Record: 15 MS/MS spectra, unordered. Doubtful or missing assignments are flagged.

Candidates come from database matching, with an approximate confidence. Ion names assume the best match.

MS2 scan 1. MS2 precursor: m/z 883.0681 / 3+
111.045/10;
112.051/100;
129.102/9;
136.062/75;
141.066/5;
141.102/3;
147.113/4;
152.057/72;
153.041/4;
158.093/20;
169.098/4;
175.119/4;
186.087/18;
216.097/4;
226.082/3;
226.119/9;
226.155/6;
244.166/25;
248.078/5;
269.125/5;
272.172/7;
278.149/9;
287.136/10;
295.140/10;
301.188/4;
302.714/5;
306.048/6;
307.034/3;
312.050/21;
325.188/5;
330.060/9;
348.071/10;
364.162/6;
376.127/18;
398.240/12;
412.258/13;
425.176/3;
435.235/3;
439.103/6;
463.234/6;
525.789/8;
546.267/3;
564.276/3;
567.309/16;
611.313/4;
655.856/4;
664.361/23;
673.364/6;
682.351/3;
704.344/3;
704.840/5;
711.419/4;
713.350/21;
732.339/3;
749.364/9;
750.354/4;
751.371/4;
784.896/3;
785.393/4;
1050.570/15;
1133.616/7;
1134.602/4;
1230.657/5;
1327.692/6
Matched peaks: y1 at 147.113, y2 at 244.166, y4 at 412.258, y7 at 711.419, y10 at 1050.570, y10++ at 525.789, y13++ at 713.350, b2 at 186.087, b3 at 287.136, y1-H2O at 129.102, y2-H2O at 226.155, y11-H3PO4 at 1133.616, y11-H3PO4++ at 567.309, y12-H3PO4 at 1230.657, y13-H3PO4++ at 664.361, y13-H2O++ at 704.344, y13-NH3++ at 704.840, b3-H2O at 269.125, a2 at 158.093, int. PQV at 325.188, int. PPT[+79.9663] at 376.127, int. PQVTNA at 611.313
Possible peptides:
1. NATSS[+79.9663]PQVTNAAPPT[+79.9663]PNQGNKPAPK [0.65]
2. NATS[+79.9663]SPQVTNAAPPT[+79.9663]PNQGNKPAPK [0.15]
3. NATSSPQVT[+79.9663]NAAPPT[+79.9663]PNQGNKPAPK [0.10]
The fragments leave the site open.
Taxon: Neurospora crassa

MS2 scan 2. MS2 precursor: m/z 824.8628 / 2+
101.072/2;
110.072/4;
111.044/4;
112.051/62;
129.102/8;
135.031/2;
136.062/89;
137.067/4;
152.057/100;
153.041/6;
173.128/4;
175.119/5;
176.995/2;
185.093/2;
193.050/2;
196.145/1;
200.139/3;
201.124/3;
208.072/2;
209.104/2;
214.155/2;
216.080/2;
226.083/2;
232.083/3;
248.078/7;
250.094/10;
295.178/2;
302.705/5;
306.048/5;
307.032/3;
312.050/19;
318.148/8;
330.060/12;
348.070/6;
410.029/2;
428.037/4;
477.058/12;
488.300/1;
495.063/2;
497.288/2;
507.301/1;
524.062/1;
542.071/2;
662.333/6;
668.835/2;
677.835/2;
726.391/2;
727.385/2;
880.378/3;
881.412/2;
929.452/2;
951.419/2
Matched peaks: y1 at 175.119, y6 at 662.333, y9-H3PO4 at 929.452, b3-H2O at 295.178, a1 at 101.072, a2 at 214.155
Possible peptides:
1. QIAKT[+79.9663]PST[+79.9663]PMTASR [0.35]
2. QIAKT[+79.9663]PS[+79.9663]TPMTASR [0.20]
The fragments leave the site open.

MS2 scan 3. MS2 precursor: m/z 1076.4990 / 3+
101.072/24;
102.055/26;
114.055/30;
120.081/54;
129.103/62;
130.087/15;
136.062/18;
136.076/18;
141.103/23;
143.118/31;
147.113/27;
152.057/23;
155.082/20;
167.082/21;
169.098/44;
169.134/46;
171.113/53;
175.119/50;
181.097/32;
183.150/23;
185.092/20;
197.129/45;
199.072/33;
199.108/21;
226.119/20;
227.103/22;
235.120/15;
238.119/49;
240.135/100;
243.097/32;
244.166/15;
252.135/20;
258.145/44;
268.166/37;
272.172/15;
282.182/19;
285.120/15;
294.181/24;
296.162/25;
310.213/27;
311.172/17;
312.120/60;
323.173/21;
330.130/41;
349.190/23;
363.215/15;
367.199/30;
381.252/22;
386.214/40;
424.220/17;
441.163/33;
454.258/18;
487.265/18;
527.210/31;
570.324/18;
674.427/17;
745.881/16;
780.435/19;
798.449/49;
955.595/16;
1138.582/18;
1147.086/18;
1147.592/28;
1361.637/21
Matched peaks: y1 at 147.113, y12 at 1361.637, y21++ at 1147.086, b1 at 114.055, b2 at 243.097, b3 at 330.130, y1-H2O at 129.103, y1-NH3 at 130.087, b3-H2O at 312.120, b4-NH3 at 441.163, b5-H3PO4 at 527.210, int. PAA at 240.135, int. PAAA at 311.172, int. KPH at 363.215, int. PAATTK at 570.324, Imm-Q at 101.072, Imm-E at 102.055, Imm-F at 120.081, y21++ 13C at 1147.592
Possible peptides:
1. [+42.0106]-AESQS[+79.9663]PAAAPAATTKPHKPDQDAFNENLAK [0.60]

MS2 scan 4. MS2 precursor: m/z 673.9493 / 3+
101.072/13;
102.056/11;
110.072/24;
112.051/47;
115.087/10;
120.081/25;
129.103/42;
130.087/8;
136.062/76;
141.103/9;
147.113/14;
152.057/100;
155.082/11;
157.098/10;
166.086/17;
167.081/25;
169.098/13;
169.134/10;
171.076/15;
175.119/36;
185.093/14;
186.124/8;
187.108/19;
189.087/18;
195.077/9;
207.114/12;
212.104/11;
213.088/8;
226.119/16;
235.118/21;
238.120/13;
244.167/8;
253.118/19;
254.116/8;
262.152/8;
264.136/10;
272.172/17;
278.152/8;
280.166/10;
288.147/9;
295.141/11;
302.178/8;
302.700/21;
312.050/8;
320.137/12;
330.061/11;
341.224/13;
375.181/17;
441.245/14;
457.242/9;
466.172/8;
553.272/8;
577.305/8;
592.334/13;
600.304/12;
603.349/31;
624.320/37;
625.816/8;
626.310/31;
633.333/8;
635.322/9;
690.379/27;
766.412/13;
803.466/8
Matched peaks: y1 at 147.113, y6 at 603.349, y6++ at 302.178, y7 at 690.379, y8 at 803.466, y1-H2O at 129.103, y1-NH3 at 130.087, b9-H3PO4++ at 466.172, Imm-H at 110.072
Possible peptides:
1. LGS[+79.9663]S[+79.9663]HSNADSTLSPSSGKK [0.25]
2. LGSS[+79.9663]HS[+79.9663]NADSTLSPSSGKK [0.20]
3. LGS[+79.9663]SHS[+79.9663]NADSTLSPSSGKK [0.15]
4. LGSS[+79.9663]HSNADS[+79.9663]TLSPSSGKK [0.05]
The fragments leave the site open.

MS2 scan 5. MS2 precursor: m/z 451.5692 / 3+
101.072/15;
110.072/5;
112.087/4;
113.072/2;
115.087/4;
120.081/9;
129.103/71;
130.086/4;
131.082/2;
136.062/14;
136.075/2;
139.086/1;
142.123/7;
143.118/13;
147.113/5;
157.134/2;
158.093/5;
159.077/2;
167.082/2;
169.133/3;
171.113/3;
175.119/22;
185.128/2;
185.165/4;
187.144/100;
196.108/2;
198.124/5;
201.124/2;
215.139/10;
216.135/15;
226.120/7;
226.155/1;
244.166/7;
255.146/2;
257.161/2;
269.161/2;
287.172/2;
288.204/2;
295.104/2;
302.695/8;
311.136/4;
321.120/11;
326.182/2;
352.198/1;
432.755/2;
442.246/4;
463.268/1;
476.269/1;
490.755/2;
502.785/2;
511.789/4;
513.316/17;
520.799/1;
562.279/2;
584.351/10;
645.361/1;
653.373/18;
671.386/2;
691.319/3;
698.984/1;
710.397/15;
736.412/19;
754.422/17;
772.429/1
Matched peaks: y1 at 175.119, y2 at 288.204, y4 at 513.316, y4++ at 257.161, y5 at 584.351, y8++ at 490.755, b2 at 215.139, y1-NH3 at 158.093, y6-H3PO4 at 653.373, y7-H3PO4 at 754.422, y10-H3PO4++ at 520.799, a2 at 187.144, int. ASK-H2O at 269.161, int. ASK at 287.172, Imm-Q at 101.072, Imm-R-NH3 at 112.087
Possible peptides:
1. TLASKTS[+79.9663]APQLR [0.80]
2. TLASKT[+79.9663]SAPQLR [0.15]
3. TLAS[+79.9663]KTSAPQLR [0.05]
The fragments leave the site open.
Taxon: Neurospora crassa

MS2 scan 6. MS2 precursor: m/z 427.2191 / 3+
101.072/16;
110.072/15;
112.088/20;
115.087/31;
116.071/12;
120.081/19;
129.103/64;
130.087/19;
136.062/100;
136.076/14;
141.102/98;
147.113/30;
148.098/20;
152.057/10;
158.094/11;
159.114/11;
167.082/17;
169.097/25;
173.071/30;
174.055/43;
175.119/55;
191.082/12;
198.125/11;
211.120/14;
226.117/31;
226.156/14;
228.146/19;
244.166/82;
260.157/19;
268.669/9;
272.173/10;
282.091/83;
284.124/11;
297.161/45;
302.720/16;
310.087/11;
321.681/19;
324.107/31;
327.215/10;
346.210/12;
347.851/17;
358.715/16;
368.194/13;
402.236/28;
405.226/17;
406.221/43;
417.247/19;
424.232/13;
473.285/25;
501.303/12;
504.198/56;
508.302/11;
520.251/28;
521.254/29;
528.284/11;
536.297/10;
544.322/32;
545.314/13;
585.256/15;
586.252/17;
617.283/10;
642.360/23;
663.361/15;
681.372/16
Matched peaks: y1 at 147.113, y2 at 244.166, y4 at 402.236, y5 at 501.303, b2 at 228.146, b3 at 327.215, y1-H2O at 129.103, y1-NH3 at 130.087, y2-H2O at 226.156, b2-NH3 at 211.120, b7-H3PO4 at 681.372, Imm-R-NH3 at 112.088
Possible peptides:
1. ARVPSS[+79.9663]TVSAPK [0.40]
2. ARVPS[+79.9663]STVSAPK [0.35]
3. ARVPSST[+79.9663]VSAPK [0.15]
The fragments leave the site open.
Taxon: Neurospora crassa

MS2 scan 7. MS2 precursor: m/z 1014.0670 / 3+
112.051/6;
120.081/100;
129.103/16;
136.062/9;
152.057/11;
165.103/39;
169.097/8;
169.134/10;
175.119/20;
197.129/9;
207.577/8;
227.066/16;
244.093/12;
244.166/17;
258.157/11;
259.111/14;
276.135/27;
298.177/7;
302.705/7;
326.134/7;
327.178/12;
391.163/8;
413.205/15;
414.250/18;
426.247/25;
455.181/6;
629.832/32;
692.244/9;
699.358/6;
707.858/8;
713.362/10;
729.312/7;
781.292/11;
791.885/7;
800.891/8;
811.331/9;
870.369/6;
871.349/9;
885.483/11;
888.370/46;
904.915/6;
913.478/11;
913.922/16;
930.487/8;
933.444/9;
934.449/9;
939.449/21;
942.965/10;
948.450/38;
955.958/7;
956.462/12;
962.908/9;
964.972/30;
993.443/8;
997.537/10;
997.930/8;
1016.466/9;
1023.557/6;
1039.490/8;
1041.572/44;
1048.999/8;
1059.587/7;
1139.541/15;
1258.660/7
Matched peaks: y1 at 175.119, y4 at 414.250, y8 at 885.483, y11 at 1258.660, y11++ at 629.832, b2 at 276.135, b3 at 391.163, y13-H3PO4++ at 707.858, y15-H3PO4++ at 800.891, b2-NH3 at 259.111, Imm-F at 120.081
Possible peptides:
1. FQDNEDAEPS[+79.9663]EGESS[+79.9663]PFEEVSRPAAR [0.70]
2. FQDNEDAEPS[+79.9663]EGES[+79.9663]SPFEEVSRPAAR [0.20]
The fragments leave the site open.
Taxon: Neurospora crassa

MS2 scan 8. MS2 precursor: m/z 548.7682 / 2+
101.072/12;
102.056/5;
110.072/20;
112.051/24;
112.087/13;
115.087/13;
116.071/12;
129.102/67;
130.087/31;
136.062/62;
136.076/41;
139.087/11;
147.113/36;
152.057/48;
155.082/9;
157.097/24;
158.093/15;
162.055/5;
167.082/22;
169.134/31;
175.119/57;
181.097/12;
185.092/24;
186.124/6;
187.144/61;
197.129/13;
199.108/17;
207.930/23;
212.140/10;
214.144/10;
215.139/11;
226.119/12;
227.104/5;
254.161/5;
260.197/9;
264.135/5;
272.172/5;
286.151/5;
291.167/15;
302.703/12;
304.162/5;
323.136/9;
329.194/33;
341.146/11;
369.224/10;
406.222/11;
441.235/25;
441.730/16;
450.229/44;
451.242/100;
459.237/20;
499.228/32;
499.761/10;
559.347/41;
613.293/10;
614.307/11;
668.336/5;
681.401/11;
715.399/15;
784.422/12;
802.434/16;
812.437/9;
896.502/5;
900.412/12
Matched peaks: y1 at 147.113, y2 at 260.197, y5 at 559.347, y8 at 900.412, b2 at 197.129, y1-H2O at 129.102, y1-NH3 at 130.087, y7-H3PO4 at 715.399, y8-H3PO4 at 802.434, a2 at 169.134
Possible peptides:
1. VPSSS[+79.9663]PTTIK [0.55]
2. VPSS[+79.9663]SPTTIK [0.30]
3. VPS[+79.9663]SSPTTIK [0.15]
The fragments leave the site open.
Taxon: Neurospora crassa

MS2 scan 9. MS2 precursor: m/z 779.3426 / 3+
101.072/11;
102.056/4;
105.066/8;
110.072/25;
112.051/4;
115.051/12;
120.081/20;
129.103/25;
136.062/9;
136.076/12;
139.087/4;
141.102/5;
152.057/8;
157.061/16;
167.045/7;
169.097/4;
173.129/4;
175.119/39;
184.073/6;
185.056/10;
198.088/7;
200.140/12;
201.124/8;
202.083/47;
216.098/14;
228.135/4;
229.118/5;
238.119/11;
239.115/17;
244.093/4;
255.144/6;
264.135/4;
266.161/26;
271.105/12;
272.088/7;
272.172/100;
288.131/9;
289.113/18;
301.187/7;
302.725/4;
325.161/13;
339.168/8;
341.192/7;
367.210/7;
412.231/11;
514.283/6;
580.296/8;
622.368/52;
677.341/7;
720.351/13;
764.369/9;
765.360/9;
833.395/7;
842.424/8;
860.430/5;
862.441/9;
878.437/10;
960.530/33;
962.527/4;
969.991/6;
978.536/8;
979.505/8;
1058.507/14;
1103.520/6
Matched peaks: y1 at 175.119, y2 at 272.172, y6 at 720.351, b2 at 202.083, b3 at 289.113, y2-NH3 at 255.144, y3-H3PO4 at 341.192, y4-H3PO4 at 412.231, y6-H3PO4 at 622.368, y10-H3PO4 at 1058.507, b2-H2O at 184.073, b2-NH3 at 185.056, b3-H2O at 271.105, b3-NH3 at 272.088, int. SQ-H2O at 198.088, int. SQ at 216.098, int. TH at 239.115, int. HK at 266.161, int. THK at 367.210, Imm-Q at 101.072, Imm-H at 110.072, Imm-F at 120.081, Imm-Y at 136.076
Possible peptides:
1. SNSQSYFTHKPTGT[+79.9663]PLAS[+79.9663]PR [0.45]
2. SNSQSYFTHKPT[+79.9663]GTPLAS[+79.9663]PR [0.15]
3. SNSQSY[+79.9663]FTHKPTGTPLAS[+79.9663]PR [0.10]
4. SNSQSYFT[+79.9663]HKPTGTPLAS[+79.9663]PR [0.10]
The fragments leave the site open.

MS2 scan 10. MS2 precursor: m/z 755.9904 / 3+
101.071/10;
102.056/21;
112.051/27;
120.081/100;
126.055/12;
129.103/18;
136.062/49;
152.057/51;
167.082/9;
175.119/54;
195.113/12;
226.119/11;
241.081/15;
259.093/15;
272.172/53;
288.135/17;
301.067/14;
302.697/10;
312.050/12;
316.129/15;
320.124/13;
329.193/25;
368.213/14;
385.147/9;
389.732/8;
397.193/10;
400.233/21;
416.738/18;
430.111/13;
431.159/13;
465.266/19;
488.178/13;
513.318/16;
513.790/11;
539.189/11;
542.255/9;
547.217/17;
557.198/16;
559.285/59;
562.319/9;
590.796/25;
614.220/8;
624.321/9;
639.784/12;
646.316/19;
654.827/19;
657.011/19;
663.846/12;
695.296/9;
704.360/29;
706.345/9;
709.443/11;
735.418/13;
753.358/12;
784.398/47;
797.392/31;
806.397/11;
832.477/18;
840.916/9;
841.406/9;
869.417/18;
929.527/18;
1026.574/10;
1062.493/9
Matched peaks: y1 at 175.119, y5 at 559.285, y7 at 784.398, y11++ at 639.784, y13++ at 753.358, b3 at 316.129, b4 at 431.159, b5 at 488.178, y5-NH3 at 542.255, y11-H3PO4++ at 590.796, y12-H3PO4++ at 654.827, y12-NH3++ at 695.296, y13-H3PO4++ at 704.360, y15-H3PO4++ at 797.392, y16-H3PO4++ at 840.916, y17-H3PO4++ at 869.417, b6-H2O at 557.198, b7-H2O at 614.220, a3 at 288.135, int. PQ at 226.119, int. GFD at 320.124, Imm-Q at 101.071, Imm-E at 102.056, Imm-F at 120.081
Possible peptides:
1. [-17.0265]-QGFDGSGEVQGRNS[+79.9663]PQPASER [0.99]
Modified residues: cyclisation to pyroglutamate on the N-terminus and phosphorylation on S14
Precursor error: +2.0 ppm
Share of listed intensity explained: 46%
Taxon: Neurospora crassa

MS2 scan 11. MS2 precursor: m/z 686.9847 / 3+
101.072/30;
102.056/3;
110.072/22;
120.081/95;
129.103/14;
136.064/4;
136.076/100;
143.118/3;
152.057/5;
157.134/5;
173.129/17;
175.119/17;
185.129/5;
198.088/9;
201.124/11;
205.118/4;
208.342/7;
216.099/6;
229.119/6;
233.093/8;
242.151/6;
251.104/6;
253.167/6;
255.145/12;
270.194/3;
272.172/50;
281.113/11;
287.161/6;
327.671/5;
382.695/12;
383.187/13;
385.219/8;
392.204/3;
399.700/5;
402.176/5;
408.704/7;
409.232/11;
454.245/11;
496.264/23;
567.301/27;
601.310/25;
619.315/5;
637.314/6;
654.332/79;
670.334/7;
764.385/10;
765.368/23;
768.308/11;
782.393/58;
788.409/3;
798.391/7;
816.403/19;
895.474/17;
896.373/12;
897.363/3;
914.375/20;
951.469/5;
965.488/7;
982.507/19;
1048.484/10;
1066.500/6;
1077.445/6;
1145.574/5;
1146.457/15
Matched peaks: y1 at 175.119, y2 at 272.172, y3 at 409.232, y3++ at 205.118, y4 at 496.264, y5 at 567.301, y6 at 654.332, y6++ at 327.671, y7 at 782.393, y8 at 895.474, y9 at 982.507, y10 at 1145.574, y11++ at 637.314, b2 at 270.194, b3 at 385.219, b7 at 914.375, b8 at 1077.445, y2-NH3 at 255.145, y3-NH3 at 392.204, y7-H2O at 764.385, y7-NH3 at 765.368, y7-H2O++ at 382.695, y7-NH3++ at 383.187, y9-NH3 at 965.488, b2-NH3 at 253.167, b4-H3PO4 at 454.245, b5-H3PO4 at 601.310, b6-H2O at 768.308, b7-H3PO4 at 816.403, b7-H2O at 896.373, b7-NH3 at 897.363, b7-H3PO4++ at 408.704, b9-H3PO4 at 1066.500, b9-H2O at 1146.457, int. SL-CO at 173.129, int. SQ-H2O at 198.088, int. SL at 201.124, int. SQ at 216.099, int. YS-H2O at 233.093, int. LQ at 242.151, int. YS at 251.104, Imm-Q at 101.072, Imm-H at 110.072, Imm-F at 120.081, Imm-Y at 136.076
Possible peptides:
1. IRDS[+79.9663]FSQYSLQSASHPR [0.90]
2. IRDSFS[+79.9663]QYSLQSASHPR [0.05]
The fragments leave the site open.
Modified residues: phosphorylation on S4
Precursor error: +0.1 ppm
Share of listed intensity explained: 88%
Taxon: Neurospora crassa

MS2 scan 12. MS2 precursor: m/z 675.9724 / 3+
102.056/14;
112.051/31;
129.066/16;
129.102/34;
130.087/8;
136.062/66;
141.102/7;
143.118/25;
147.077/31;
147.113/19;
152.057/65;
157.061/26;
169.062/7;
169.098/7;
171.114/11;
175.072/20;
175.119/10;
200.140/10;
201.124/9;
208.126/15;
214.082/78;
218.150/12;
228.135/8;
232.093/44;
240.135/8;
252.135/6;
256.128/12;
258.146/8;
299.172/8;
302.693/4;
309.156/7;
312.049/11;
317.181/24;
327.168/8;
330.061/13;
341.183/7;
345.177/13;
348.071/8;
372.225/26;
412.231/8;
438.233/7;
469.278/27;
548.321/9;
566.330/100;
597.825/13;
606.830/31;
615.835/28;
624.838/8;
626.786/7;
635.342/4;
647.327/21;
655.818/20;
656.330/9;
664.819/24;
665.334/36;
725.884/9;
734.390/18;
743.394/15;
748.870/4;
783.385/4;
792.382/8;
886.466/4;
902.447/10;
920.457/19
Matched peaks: y1 at 147.113, y2 at 218.150, y4 at 372.225, y5 at 469.278, y6 at 566.330, y13++ at 664.819, b2 at 175.072, b3 at 232.093, b4 at 345.177, y1-H2O at 129.102, y1-NH3 at 130.087, y2-H2O at 200.140, y2-NH3 at 201.124, y3-NH3 at 258.146, y13-H3PO4++ at 615.835, y13-H2O++ at 655.818, y15-H3PO4++ at 748.870, y16-H3PO4++ at 792.382, b2-H2O at 157.061, b3-H2O at 214.082, b4-H2O at 327.168, a2 at 147.077, a4 at 317.181, int. GA at 129.066, int. PA-CO at 141.102, int. GL-CO at 143.118, int. PA at 169.098, int. GL at 171.114, int. PPG at 252.135, int. PAS at 256.128, int. PASR at 412.231
Possible peptides:
1. SSGLSS[+79.9663]VPASRPSS[+79.9663]PPPGAK [0.55]
2. SSGLSS[+79.9663]VPASRPS[+79.9663]SPPPGAK [0.20]
3. SSGLSS[+79.9663]VPAS[+79.9663]RPSSPPPGAK [0.10]
The fragments leave the site open.
Taxon: Neurospora crassa

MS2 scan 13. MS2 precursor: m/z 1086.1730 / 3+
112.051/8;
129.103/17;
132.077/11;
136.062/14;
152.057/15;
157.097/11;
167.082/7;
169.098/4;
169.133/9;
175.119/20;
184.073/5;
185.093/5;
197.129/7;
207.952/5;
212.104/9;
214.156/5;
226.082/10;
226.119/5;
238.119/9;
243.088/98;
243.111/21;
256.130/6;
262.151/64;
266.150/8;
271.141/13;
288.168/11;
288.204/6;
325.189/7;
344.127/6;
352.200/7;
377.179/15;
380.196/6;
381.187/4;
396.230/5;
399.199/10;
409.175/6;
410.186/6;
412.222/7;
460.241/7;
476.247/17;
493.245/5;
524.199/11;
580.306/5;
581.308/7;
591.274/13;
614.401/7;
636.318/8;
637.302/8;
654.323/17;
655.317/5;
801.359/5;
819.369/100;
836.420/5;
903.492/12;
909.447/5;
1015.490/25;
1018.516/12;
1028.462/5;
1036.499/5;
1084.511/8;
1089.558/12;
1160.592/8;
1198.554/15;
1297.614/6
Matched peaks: y1 at 175.119, y2 at 262.151, y3 at 377.179, y4 at 476.247, y5 at 591.274, y7 at 819.369, y7++ at 410.186, y9 at 1015.490, b2 at 157.097, b3 at 271.141, b4 at 399.199, b7 at 654.323, b10 at 909.447, y7-H2O at 801.359, y10-H3PO4 at 1084.511, y11-H3PO4 at 1198.554, y12-H3PO4 at 1297.614, b4-H2O at 381.187, a2 at 129.103, int. PS-H2O at 167.082, int. AP at 169.098, int. PV-CO at 169.133, int. PS at 185.093, int. PV at 197.129, int. PN at 212.104, int. QP at 226.119, int. PSA-H2O at 238.119, int. NQ at 243.111, int. PSA at 256.130, int. PNL at 325.189, int. PMD at 344.127, int. PSAPNL at 580.306, int. PNLANA at 581.308
Possible peptides:
1. GVNQPSAPSAPNLANASGEVVNS[+79.9663]PVPMDVDSR [0.90]
Modified residues: phosphorylation on S23
Precursor error: +3.2 ppm
Share of listed intensity explained: 59%
Taxon: Neurospora crassa

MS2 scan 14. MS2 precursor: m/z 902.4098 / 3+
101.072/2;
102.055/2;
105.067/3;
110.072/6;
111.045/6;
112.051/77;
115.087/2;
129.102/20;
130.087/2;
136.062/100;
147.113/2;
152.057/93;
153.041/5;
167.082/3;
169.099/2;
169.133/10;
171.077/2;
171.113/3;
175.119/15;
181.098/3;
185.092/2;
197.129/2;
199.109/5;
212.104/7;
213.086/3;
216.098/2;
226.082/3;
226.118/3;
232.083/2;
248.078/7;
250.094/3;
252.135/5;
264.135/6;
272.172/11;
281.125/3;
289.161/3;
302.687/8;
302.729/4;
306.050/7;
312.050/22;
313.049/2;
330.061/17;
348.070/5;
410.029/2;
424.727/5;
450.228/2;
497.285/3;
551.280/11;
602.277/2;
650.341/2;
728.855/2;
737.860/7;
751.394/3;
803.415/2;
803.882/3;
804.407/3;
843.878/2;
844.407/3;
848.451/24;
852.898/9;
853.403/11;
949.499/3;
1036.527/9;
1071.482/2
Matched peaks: y1 at 175.119, y4 at 450.228, y5 at 551.280, y6 at 650.341, y7 at 751.394, y8 at 848.451, y8++ at 424.727, y9 at 949.499, y10 at 1036.527, b6 at 602.277, b8 at 844.407, y16-H3PO4++ at 737.860, Imm-E at 102.055
Possible peptides:
1. TKDGAEIETSTPGGS[+79.9663]GTSTPTVTSSTR [0.40]
2. TKDGAEIETSTPGGSGT[+79.9663]STPTVTSSTR [0.35]
3. TKDGAEIETST[+79.9663]PGGSGTSTPTVTSSTR [0.05]
The fragments leave the site open.
Taxon: Neurospora crassa

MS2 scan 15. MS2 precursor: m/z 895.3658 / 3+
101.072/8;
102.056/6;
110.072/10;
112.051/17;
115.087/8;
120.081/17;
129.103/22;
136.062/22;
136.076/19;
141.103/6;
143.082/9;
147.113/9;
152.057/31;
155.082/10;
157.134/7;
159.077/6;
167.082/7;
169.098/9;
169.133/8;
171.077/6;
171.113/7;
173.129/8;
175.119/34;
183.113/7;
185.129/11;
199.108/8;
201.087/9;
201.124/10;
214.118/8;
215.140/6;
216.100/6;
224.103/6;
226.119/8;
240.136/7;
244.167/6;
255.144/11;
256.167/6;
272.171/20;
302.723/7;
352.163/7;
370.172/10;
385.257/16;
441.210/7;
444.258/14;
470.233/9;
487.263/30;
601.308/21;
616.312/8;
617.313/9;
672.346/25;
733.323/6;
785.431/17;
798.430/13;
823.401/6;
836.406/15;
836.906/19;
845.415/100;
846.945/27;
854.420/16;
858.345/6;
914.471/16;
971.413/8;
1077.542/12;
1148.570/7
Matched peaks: y1 at 175.119, y4 at 487.263, y5 at 601.308, y6 at 672.346, y7 at 785.431, y8 at 914.471, y9 at 1077.542, y10 at 1148.570, b5-H3PO4 at 470.233, a2 at 159.077, int. PGSQ at 370.172, int. PGSQA at 441.210, Imm-Q at 101.072, Imm-E at 102.056, Imm-Y at 136.076
Possible peptides:
1. ADS[+79.9663]TLS[+79.9663]DGM[+15.9949]LPGSQAYELANPQSR [0.20]
2. ADST[+79.9663]LS[+79.9663]DGM[+15.9949]LPGSQAYELANPQSR [0.15]
3. ADS[+79.9663]TLSDGM[+15.9949]LPGS[+79.9663]QAYELANPQSR [0.15]
4. ADS[+79.9663]T[+79.9663]LSDGM[+15.9949]LPGSQAYELANPQSR [0.15]
The fragments leave the site open.

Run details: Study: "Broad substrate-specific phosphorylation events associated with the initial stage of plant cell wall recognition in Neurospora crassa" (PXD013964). Sample from Neurospora crassa. The peptides result from digestion with trypsin. Spectra were acquired on Q Exactive.